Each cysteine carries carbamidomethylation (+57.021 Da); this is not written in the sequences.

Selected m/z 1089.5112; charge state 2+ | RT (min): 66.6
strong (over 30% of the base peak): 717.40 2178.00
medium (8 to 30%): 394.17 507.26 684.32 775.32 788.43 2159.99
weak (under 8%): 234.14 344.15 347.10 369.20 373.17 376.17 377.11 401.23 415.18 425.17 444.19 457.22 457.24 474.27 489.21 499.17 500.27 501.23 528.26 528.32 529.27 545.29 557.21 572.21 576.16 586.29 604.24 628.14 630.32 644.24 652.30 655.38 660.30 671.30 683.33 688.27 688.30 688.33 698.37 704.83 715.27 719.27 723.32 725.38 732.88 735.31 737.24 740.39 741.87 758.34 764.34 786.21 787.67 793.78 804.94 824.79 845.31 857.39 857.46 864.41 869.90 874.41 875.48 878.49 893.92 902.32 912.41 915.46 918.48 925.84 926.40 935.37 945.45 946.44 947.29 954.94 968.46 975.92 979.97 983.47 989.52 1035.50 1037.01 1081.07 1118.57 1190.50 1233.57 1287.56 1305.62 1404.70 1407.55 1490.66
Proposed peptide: LVEDACSVADENSAPILCSK
Probability correct: 99%
Other contenders: none close
Calculated monoisotopic mass: 2176.9980 Da; Error: +4.5 ppm; Explained intensity: 51%; Bond coverage: 14 of 19; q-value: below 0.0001; Order taken from the database: L1-D4, P15-I16, S19-K20
What each peak is:
* 234.14 = y2
* 347.10 = internal DAC
* 376.17 = y3-H2O
* 394.17 = y3
* 415.18 = internal VEDA
* 457.22 = b4
* 500.27 = a5
* 507.26 = y4
* 528.26 = b5
* 660.30 = a6
* 688.30 = b6
* 717.40 = y6
* 775.32 = b7
* 788.43 = y7
* 857.46 = y8-H2O
* 874.41 = b8
* 875.48 = y8
* 945.45 = b9
* 989.52 = y9
* 1118.57 = y10
* 1233.57 = y11
* 2178.00 = p

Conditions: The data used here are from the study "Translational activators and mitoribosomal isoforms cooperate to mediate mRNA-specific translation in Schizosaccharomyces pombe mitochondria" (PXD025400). The sample comes from Schizosaccharomyces pombe 927. The study identifies translational activators (Cbp7, Cbp8) and partners controlling Cytb and Cox1 synthesis in fission yeast mitochondria. cMyc-tagged Cbp7, Mrh5 and Ppr4 were immunoprecipitated from mitochondrial extracts, with an untagged wild type as control, and co-purifying proteins were identified by LC-MS/MS. Sample details: material: mitochondria; extract: anti-cMyc immunoprecipitate. Peptides were generated by digestion with trypsin. Spectra from timsTOF Pro.